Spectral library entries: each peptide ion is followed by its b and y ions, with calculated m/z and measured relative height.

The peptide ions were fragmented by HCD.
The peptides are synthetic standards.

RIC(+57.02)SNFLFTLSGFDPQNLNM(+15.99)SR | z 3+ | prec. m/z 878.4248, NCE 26
175.12,89 <y1>
262.15,76 <y2>
389.69,65 <b6++>
409.19,68 <y3>
446.23,77 <b7++>
488.24,899 <y8++>
519.76,121 <b8++>
523.23,286 <y4>
545.75,125 <y9++>
570.29,324 <b9++>
631.30,59 <b5>
636.31,104 <y5>
670.34,119 <b11++>
747.85,42 <y13++>
750.36,202 <y6>
778.37,255 <b6>
891.45,415 <b7>
975.47,999 <y8>
1038.52,411 <b8>
1090.49,449 <y9>
1139.57,242 <b9>
1237.56,122 <y10>
1252.65,231 <b10>
1294.58,325 <y11>
1339.68,120 <b11>
1381.62,411 <y12>
1396.70,155 <b12>
1494.70,64 <y13>
1543.77,81 <b13>
1658.80,242 <b14>

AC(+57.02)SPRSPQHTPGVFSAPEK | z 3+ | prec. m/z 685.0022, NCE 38
147.11,396 <y1>
232.08,89 <b2>
276.16,211 <y2>
373.21,737 <y3>
444.25,164 <y4>
466.25,122 <y9++>
511.24,189 <b9++>
531.28,146 <y5>
561.76,164 <b10++>
572.26,113 <b5>
638.80,107 <b12++>
659.29,147 <b6>
678.35,185 <y6>
834.44,99 <y8>
884.40,999 <b8>
931.49,372 <y9>
1021.46,133 <b9>

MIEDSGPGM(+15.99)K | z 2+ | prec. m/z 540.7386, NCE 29
147.11,23 <y1>
245.13,331 <b2>
294.15,13 <y2>
296.64,4 <y6++>
351.17,6 <y3>
374.17,41 <b3>
448.22,92 <y4>
475.22,40 <y9++>
489.20,20 <b4>
505.24,99 <y5>
576.23,6 <b5>
592.28,181 <y6>
707.30,271 <y7>
836.35,999 <y8>
949.43,170 <y9>

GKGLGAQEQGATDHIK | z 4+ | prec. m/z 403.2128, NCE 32
147.11,619 <y1>
186.12,335 <b2>
199.13,50 <y3++>
242.65,72 <b6++>
243.15,130 <b3>
256.64,29 <y4++>
260.20,378 <y2>
306.68,32 <b7++>
307.17,290 <y5++>
342.69,157 <y6++>
356.23,278 <b4>
371.20,341 <y7++>
397.26,547 <y3>
413.25,319 <b5>
484.29,446 <b6>
499.26,46 <b11++>
499.75,19 <y9++>
512.28,421 <y4>
612.35,149 <b7>
613.33,999 <y5>
684.37,233 <y6>
741.39,642 <y7>
869.45,32 <y8>

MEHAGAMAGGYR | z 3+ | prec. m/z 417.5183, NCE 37
169.59,16 <y2++>
175.12,384 <y1>
198.11,30 <y3++>
261.09,13 <b2>
263.61,11 <b5++>
338.18,111 <y2>
395.20,175 <y3>
398.15,279 <b3>
452.23,999 <y4>
469.19,83 <b4>
523.26,656 <y5>
526.21,277 <b5>
597.24,370 <b6>
654.30,39 <y6>
728.29,30 <b7>
782.36,22 <y8>
853.40,24 <y9>

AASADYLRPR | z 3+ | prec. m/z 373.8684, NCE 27
143.08,100 <b2>
175.12,19 <y1>
214.64,3 <y3++>
230.11,5 <b3>
271.18,6 <y4++>
272.17,40 <y2>
352.71,230 <y5++>
410.23,72 <y6++>
428.27,8 <y3>
445.75,112 <y7++>
489.26,999 <y8++>
524.78,310 <y9++>
541.36,8 <y4>
704.42,6 <y5>
819.45,8 <y6>
890.48,3 <y7>

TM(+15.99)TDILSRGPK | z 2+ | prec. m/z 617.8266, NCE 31
147.11,376 <y1>
249.09,380 <b2>
457.29,81 <y4>
465.16,71 <b4>
493.79,284 <y9++>
544.32,322 <y5>
657.40,532 <y6>
770.49,328 <y7>
885.52,405 <y8>
986.56,999 <y9>

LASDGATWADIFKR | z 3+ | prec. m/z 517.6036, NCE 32
175.12,227 <y1>
185.13,603 <b2>
272.16,43 <b3>
282.19,25 <y4++>
303.21,96 <y2>
339.70,35 <y5++>
375.22,47 <y6++>
450.28,268 <y3>
468.26,166 <y7++>
515.25,14 <b6>
518.78,383 <y8++>
554.30,121 <y9++>
563.37,371 <y4>
582.81,487 <y10++>
616.29,11 <b7>
640.33,228 <y11++>
678.39,595 <y5>
683.84,766 <y12++>
688.85,72 <b13++>
719.36,451 <y13++>
749.43,999 <y6>
935.51,852 <y7>
988.44,10 <b10>
1036.56,611 <y8>
1107.59,68 <y9>
1164.62,100 <y10>
1279.64,27 <y11>

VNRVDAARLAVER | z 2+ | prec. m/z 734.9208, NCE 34
175.12,999 <y1>
370.22,169 <b3>
441.75,73 <b8++>
443.27,127 <y8++>
474.27,69 <y4>
583.34,69 <b11++>
584.32,529 <b5>
587.35,87 <y5>
647.86,607 <b12++>
885.53,301 <y8>
1294.72,270 <b12>

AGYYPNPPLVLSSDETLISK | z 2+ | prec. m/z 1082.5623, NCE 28
147.11,29 <y1>
234.14,139 <y2>
292.13,358 <b3>
347.23,57 <y3>
455.19,146 <b4>
460.31,25 <y4>
552.25,47 <b5>
561.36,22 <y5>
666.29,145 <b6>
690.40,27 <y6>
701.40,16 <y13++>
749.92,999 <y14++>
763.34,20 <b7>
805.43,155 <y7>
855.47,476 <y16++>
892.46,32 <y8>
937.00,122 <y17++>
973.48,18 <b9>
979.49,107 <y9>
1072.55,25 <b10>
1092.58,113 <y10>
1191.65,62 <y11>
1401.78,144 <y13>
1498.84,434 <y14>
1612.88,41 <y15>
1709.93,137 <y16>

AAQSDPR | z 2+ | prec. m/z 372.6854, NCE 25
143.08,168 <b2>
175.12,59 <y1>
271.14,49 <b3>
272.17,999 <y2>
301.65,66 <y5++>
337.17,28 <y6++>
358.17,7 <b4>
387.20,15 <y3>
473.20,19 <b5>
474.23,115 <y4>
602.29,216 <y5>
673.33,24 <y6>

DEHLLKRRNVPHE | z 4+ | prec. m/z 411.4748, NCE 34
148.06,645 <y1>
245.08,102 <b2>
285.12,120 <y2>
345.87,23 <y8+++>
382.14,76 <b3>
383.56,99 <y9+++>
388.22,82 <b9+++>
421.25,426 <y10+++>
453.59,86 <b11+++>
466.94,999 <y11+++>
495.22,29 <b4>
499.28,70 <b12+++>
509.95,60 <y12+++>
518.29,29 <y8++>
574.84,222 <y9++>
581.83,47 <b9++>
631.38,383 <y10++>
679.89,30 <b11++>